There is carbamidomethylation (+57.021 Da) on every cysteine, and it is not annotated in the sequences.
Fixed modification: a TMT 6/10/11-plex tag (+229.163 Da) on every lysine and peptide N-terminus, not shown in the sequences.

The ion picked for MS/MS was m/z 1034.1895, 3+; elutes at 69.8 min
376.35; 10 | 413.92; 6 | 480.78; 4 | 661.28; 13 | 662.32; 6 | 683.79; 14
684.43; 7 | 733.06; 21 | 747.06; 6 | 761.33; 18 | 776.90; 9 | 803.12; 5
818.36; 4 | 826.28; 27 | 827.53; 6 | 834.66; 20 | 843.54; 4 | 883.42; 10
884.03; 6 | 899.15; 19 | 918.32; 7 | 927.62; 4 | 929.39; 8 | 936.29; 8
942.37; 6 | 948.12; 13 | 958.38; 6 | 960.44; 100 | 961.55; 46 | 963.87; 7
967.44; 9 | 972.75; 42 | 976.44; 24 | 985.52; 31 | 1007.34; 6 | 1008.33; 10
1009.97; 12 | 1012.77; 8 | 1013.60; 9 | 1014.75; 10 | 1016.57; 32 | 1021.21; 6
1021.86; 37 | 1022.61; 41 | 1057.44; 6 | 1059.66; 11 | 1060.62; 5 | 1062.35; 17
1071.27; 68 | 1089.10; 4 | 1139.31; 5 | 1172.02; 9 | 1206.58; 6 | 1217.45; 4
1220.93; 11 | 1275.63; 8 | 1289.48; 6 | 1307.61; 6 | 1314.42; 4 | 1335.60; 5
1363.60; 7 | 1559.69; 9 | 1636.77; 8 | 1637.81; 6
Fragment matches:
ion	m/z
y1 +K	376.35
y4 +GLD	661.28
y7 +PSD	960.44
y7++	480.78
y8 +V	1059.66
y9 +F	1206.58
y10 +E	1335.60
y13 +GED	1636.77
y18++	1089.10
b9++	733.06
b10++ +G	761.33
b11++ +E	826.28
b12++ +D	883.42
b13++ +E	948.12
b14++ +F	1021.86
b15++ +V	1071.27
b18++ +PSD	1220.93
b4-H3PO4++	413.92
b9-H3PO4++	683.79
b11-H3PO4++	776.90
b12-H3PO4++	834.66
b13-H3PO4++	899.15
b14-H3PO4++	972.75
b14-H2O++	1012.77
b15-H2O++	1062.35
b18-H3PO4++	1172.02
b21-H3PO4++	1314.42
y4 isotope	662.32
y7 isotope	961.55
y8 isotope	1060.62
y13 isotope	1637.81
Possible peptides:
1. VKAS[+79.9663]PITNDGEDEFVPSDGLDK [likely, 65%]
2. VKASPIT[+79.9663]NDGEDEFVPSDGLDK [unlikely, 30%]
The doubt is over which residue is modified.

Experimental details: Taxonomy: Homo sapiens. The study examines how short (3 h) amino acid withdrawal remodels the phosphoproteome of cytosolic and nuclear fractions of HEK293T cells. Fractionated samples from fed and starved cells were combined by TMT labelling, enriched for phosphopeptides and split into high-pH fractions. The sample: strain: HEK293T; material: cells; extract: phosphopeptide enrichment (Fe-NTA); fraction: 6. Proteins were proteolysed with trypsin. For these measurements the instrument was Orbitrap Fusion Lumos and fragmentation was done by CID. Fragment m/z values are accurate only to about 0.5.